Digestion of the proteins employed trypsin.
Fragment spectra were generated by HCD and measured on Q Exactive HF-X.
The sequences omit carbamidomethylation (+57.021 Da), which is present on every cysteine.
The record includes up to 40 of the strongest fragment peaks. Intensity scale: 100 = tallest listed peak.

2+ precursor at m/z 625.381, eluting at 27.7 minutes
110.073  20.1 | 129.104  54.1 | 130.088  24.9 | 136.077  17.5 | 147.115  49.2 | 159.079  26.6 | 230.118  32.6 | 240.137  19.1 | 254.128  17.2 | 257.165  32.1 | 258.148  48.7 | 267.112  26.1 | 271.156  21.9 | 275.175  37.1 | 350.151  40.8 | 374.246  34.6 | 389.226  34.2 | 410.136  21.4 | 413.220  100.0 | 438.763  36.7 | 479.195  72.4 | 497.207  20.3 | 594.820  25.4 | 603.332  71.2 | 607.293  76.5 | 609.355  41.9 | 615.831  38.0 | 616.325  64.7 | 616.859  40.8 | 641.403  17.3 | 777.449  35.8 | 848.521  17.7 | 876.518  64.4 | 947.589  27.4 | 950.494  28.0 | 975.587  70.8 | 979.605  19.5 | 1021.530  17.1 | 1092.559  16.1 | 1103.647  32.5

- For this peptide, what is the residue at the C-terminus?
  Lysine [K].

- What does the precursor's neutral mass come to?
  The expression (m/z − 1.00728) × 2 evaluates to 1248.747 Da.

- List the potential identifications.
  NRPIQPAVVQK (99%)

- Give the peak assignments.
  975.587 = b9+; 876.518 = b8+; 129.104 = y1-H2O+; 147.115 = y1+; 258.148 = y2-NH3+; 609.355 = b5+; 275.175 = y2+; 438.763 = b8++; 777.449 = b7+; 374.246 = y3+; 389.226 = b7++; 1103.647 = b10+; 257.165 = y2-H2O+; 947.589 = a9+; 130.088 = y1-NH3+; 271.156 = b2+; 979.605 = y9+; 848.521 = a8+; 641.403 = y6+; 254.128 = b2-NH3+

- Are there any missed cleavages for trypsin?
  No site was missed.

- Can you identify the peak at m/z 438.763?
  The peak at m/z 438.763 belongs to b8++, i.e. the first 8 residues (NRPIQPAV), charge 2+.